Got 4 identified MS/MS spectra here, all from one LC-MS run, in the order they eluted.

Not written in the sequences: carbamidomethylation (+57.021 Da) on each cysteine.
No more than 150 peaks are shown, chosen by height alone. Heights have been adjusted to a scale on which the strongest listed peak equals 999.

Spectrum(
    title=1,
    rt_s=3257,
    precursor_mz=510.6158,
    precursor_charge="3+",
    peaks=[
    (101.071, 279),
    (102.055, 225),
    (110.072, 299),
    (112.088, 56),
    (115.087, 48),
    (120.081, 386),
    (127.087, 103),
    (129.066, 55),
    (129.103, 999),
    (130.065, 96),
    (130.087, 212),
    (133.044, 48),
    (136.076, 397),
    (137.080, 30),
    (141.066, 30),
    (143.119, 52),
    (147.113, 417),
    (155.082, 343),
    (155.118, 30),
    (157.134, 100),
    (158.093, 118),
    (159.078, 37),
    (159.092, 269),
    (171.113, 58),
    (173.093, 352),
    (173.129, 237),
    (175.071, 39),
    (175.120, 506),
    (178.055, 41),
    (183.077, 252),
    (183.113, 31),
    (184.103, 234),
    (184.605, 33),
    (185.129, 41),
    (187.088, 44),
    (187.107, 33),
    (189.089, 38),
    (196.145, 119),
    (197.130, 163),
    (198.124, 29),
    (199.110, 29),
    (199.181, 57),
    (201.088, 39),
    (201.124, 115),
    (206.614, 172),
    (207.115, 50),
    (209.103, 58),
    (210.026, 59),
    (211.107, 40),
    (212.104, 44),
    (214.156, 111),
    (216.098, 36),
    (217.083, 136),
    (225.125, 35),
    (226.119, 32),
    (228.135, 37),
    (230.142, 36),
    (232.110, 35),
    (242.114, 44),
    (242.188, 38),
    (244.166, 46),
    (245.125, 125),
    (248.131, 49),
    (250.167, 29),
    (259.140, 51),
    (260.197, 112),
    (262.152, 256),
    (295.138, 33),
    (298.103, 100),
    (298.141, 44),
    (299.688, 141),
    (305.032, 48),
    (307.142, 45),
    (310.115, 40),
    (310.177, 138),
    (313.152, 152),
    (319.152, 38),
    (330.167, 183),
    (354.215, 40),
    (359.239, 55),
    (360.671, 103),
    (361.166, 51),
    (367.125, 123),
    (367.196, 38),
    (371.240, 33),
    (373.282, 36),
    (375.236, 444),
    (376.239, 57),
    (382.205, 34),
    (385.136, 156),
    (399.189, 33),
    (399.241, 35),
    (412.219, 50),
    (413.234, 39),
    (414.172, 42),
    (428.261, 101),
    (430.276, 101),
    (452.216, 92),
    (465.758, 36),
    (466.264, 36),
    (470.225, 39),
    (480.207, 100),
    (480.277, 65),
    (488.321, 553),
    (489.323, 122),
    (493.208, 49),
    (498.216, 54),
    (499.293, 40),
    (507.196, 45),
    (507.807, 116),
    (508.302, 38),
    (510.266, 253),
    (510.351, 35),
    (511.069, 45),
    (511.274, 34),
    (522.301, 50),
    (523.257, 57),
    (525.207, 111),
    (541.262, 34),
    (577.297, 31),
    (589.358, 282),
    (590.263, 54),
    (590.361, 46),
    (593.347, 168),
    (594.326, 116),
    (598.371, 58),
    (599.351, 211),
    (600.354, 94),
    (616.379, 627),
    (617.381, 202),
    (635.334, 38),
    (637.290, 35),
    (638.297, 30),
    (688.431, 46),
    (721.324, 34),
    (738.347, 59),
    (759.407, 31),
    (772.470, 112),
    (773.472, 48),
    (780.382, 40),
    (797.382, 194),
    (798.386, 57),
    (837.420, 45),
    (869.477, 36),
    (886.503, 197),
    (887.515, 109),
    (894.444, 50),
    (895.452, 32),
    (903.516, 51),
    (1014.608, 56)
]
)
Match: EADSIKNGVQLLSR
Assignment confidence: 0.99
Modified residues: none
Calculated monoisotopic mass: 1528.8209 Da
Precursor error: +3.0 ppm
Explained intensity: 34%
Identified fragments: 101.071 [immonium Q] | 102.055 [a1] | 112.088 [immonium R-NH3] | 158.093 [y1-NH3] | 173.093 [a2] | 175.120 [y1] | 183.077 [b2-H2O] | 201.088 [b2] | 245.125 [y2-NH3] | 262.152 [y2] | 298.103 [b3-H2O] | 299.688 [y5-H2O++] | 375.236 [y3] | 376.239 [y3 isotope] | 385.136 [b4-H2O] | 488.321 [y4] | 489.323 [y4 isotope] | 498.216 [b5-H2O] | 499.293 [y9-NH3++] | 507.807 [y9++] | 598.371 [y5-H2O] | 599.351 [y5-NH3] | 600.354 [y5-NH3 isotope] | 616.379 [y5] | 617.381 [y5 isotope] | 772.470 [y7] | 773.472 [y7 isotope] | 797.382 [b8-H2O] | 798.386 [b8-H2O isotope] | 1014.608 [y9]

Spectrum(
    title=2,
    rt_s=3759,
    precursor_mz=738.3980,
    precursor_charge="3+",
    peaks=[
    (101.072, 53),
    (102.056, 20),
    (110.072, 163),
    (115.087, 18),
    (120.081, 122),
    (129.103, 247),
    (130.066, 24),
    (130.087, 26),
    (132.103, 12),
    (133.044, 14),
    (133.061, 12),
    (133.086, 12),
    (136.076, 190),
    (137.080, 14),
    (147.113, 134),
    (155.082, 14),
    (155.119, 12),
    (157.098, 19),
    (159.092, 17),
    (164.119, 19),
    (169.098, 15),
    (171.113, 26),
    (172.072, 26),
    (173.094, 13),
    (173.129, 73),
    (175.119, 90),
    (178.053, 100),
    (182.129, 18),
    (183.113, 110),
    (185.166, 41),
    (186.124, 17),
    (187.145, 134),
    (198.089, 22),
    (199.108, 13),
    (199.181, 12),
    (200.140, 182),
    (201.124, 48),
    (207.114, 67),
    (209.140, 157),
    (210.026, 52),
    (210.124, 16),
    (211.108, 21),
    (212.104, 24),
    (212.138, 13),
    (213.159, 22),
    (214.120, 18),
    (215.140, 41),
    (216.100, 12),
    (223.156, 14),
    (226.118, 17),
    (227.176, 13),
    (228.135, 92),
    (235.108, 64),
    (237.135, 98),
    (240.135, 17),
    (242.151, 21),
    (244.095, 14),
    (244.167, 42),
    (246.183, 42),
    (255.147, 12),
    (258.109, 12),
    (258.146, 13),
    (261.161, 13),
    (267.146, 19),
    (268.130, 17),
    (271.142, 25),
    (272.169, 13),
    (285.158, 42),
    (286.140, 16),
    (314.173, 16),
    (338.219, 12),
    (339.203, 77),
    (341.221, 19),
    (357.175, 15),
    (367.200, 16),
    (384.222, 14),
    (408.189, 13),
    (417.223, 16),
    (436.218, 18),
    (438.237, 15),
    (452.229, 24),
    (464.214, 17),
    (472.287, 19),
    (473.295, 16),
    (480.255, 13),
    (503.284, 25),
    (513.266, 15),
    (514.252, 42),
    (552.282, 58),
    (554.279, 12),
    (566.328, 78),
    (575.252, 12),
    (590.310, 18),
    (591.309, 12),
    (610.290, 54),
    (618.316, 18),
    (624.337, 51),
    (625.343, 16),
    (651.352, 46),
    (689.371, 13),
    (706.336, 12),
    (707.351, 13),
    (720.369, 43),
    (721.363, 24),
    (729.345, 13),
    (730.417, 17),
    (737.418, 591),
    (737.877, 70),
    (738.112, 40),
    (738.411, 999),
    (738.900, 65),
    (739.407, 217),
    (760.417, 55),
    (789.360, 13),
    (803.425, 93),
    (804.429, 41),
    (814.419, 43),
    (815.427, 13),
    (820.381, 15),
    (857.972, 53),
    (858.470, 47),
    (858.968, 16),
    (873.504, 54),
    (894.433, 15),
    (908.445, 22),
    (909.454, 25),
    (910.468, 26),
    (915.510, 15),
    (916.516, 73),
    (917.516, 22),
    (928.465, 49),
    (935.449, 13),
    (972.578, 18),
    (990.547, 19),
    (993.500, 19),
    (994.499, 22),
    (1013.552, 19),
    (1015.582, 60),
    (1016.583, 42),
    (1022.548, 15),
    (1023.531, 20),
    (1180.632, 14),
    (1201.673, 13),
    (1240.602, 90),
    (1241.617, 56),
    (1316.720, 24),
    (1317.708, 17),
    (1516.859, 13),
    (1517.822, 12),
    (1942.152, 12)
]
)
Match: QVGVNPTSIDSVVIGKDQEVK with an M+1 precursor
Assignment confidence: 0.85
Not ruled out: QVGVN(deam)PTSIDSVVIGKDQEVK (confidence 0.05)
A deamidated peptide is hard to tell from a heavier isotope of the unmodified one.
Modified residues: none
Calculated monoisotopic mass: 2211.1747 Da
Explained intensity: 23%
Identified fragments (top candidate): 101.072 [a1] | 102.056 [immonium E] | 129.103 [y1-H2O] | 130.087 [y1-NH3] | 147.113 [y1] | 200.140 [a2] | 210.124 [b2-H2O] | 211.108 [b2-NH3] | 228.135 [b2] | 246.183 [y2] | 267.146 [b3-H2O] | 268.130 [b3-NH3] | 271.142 [GVN internal] | 285.158 [b3] | 286.140 [PTS internal] | 367.200 [b4-NH3] | 384.222 [b4] | 480.255 [b5-H2O] | 503.284 [y4] | 514.252 [PTSID internal] | 618.316 [y5] | 803.425 [y7] | 804.429 [y7 isotope] | 857.972 [y16++] | 858.470 [y16++ isotope] | 858.968 [y16++ 2nd isotope] | 910.468 [b18-H2O++] | 916.516 [y8] | 917.516 [y8 isotope] | 993.500 [b10-H2O] | 994.499 [b10-NH3] | 1015.582 [y9] | 1016.583 [y9 isotope] | 1201.673 [y11] | 1316.720 [y12] | 1516.859 [y14]

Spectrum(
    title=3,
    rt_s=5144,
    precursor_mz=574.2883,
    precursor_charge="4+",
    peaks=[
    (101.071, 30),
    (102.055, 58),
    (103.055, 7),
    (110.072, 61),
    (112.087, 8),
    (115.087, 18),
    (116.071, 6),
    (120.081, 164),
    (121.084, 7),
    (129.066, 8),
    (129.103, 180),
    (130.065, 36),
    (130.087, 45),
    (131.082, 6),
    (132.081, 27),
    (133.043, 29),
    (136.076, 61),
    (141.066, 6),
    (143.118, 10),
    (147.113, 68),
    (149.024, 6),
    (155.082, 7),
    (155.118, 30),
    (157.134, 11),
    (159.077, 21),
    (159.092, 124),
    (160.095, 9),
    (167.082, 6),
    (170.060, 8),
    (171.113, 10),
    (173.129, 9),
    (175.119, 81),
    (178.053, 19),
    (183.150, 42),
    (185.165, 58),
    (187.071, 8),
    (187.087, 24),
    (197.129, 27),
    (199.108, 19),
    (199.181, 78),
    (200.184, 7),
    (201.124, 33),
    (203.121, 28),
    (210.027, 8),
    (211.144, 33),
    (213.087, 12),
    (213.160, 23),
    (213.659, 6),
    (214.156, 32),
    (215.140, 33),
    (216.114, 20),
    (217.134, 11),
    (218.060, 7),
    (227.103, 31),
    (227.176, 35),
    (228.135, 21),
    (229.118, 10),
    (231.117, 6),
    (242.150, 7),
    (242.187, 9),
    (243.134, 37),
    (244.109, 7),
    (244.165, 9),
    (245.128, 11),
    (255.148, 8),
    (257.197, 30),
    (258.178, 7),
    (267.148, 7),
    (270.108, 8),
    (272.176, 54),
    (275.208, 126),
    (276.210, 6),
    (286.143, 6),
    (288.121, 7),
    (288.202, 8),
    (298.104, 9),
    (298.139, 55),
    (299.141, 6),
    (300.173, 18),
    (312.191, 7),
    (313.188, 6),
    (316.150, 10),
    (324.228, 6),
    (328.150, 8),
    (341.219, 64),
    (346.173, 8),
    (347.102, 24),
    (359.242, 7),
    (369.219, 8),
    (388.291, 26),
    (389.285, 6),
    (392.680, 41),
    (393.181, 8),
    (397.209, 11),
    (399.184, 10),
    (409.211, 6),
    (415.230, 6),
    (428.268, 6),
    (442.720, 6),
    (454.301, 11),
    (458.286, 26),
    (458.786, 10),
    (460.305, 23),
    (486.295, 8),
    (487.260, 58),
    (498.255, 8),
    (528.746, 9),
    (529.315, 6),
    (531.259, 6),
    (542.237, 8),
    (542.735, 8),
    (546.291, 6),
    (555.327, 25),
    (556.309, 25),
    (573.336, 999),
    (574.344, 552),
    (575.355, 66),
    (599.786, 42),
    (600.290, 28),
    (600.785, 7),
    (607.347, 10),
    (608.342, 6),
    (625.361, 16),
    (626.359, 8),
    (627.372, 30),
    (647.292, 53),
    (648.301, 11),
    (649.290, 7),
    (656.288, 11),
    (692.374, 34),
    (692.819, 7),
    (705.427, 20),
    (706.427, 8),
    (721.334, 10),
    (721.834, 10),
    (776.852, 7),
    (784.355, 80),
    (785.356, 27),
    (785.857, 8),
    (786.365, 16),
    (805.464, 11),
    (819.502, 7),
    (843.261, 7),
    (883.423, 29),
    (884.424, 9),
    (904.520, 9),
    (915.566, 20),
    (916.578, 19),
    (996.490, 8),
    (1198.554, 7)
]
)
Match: LLTPEAVEGWSDLVHCPSQR
Assignment confidence: 0.99
Modified residues: only the fixed ones
Calculated monoisotopic mass: 2293.1161 Da
Precursor error: +3.5 ppm
Explained intensity: 22%
Identified fragments: 101.071 [immonium Q] | 102.055 [immonium E] | 110.072 [immonium H] | 112.087 [immonium R-NH3] | 133.043 [immonium C(cam)] | 159.092 [immonium W] | 160.095 [immonium W isotope] | 175.119 [y1] | 199.181 [a2] | 200.184 [a2 isotope] | 227.176 [b2] | 298.139 [PEA internal] | 299.141 [PEA internal isotope] | 312.191 [LTP internal] | 316.150 [SDL internal] | 328.150 [TPE internal] | 392.680 [y6++] | 393.181 [y6++ isotope] | 397.209 [PEAV internal] | 487.260 [y4] | 599.786 [y10++] | 600.290 [y10++ isotope] | 607.347 [b6-H2O] | 625.361 [b6] | 626.359 [b6 isotope] | 647.292 [y5] | 692.819 [y11++] | 721.334 [y12++] | 721.834 [y12++ isotope] | 776.852 [y13-H2O++] | 784.355 [y6] | 785.356 [y6 isotope] | 786.365 [y6 2nd isotope] | 883.423 [y7] | 884.424 [y7 isotope] | 996.490 [y8] | 1198.554 [y10]

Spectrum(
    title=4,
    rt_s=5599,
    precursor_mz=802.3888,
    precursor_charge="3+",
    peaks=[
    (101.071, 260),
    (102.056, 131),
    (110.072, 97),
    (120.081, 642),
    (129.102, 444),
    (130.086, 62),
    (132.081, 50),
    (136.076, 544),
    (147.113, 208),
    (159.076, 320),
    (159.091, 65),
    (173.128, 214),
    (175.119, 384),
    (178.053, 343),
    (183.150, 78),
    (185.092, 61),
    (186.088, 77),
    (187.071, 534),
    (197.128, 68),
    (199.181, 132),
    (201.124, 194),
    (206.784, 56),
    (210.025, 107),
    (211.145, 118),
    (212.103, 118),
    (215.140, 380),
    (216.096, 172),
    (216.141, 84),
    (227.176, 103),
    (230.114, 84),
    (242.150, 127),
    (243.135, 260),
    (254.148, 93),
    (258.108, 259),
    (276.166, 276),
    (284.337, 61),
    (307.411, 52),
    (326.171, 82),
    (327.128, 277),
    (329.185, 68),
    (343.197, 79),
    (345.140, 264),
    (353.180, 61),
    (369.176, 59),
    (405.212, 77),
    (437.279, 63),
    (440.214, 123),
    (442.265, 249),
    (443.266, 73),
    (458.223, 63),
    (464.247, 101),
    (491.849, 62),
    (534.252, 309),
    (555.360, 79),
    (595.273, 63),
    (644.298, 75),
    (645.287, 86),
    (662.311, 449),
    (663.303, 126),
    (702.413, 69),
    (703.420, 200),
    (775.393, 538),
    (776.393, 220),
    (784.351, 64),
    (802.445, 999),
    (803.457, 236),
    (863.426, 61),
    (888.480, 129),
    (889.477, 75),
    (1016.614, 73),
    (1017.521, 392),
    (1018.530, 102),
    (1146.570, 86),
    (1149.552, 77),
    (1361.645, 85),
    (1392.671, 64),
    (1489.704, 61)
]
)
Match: DAASLESQLQDTQELLQEETR with an M+1 precursor
Assignment confidence: 0.90
Modified residues: none
Calculated monoisotopic mass: 2403.1401 Da
Explained intensity: 54%
Identified fragments: 101.071 [immonium Q] | 102.056 [immonium E] | 159.076 [a2] | 173.128 [SL-CO internal] | 175.119 [y1] | 187.071 [b2] | 199.181 [LL-CO internal] | 201.124 [SL internal] | 215.140 [LE-CO internal] | 216.096 [SQ internal] | 216.141 [LE-CO internal isotope] | 227.176 [LL internal] | 230.114 [a3] | 242.150 [QL internal] | 243.135 [LE internal] | 258.108 [b3] | 276.166 [y2] | 327.128 [b4-H2O] | 343.197 [AASL internal] | 345.140 [b4] | 405.212 [y3] | 440.214 [b5-H2O] | 458.223 [b5] | 534.252 [y4] | 644.298 [y5-H2O] | 645.287 [y5-NH3] | 662.311 [y5] | 775.393 [y6] | 776.393 [y6 isotope] | 784.351 [b8-H2O] | 888.480 [y7] | 889.477 [y7 isotope] | 1017.521 [y8] | 1018.530 [y8 isotope] | 1361.645 [y11] | 1489.704 [y12]

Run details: Sample organism: Homo sapiens. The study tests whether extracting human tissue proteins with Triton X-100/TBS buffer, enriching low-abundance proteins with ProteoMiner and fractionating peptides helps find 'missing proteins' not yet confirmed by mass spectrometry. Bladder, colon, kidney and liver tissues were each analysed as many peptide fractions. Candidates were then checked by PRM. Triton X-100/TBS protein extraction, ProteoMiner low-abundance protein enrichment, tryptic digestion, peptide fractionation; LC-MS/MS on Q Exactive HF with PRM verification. The sample: material: colon tissue; method: LC-MS/MS, Q Exactive HF. Proteins were digested with trypsin. Fragmentation by HCD.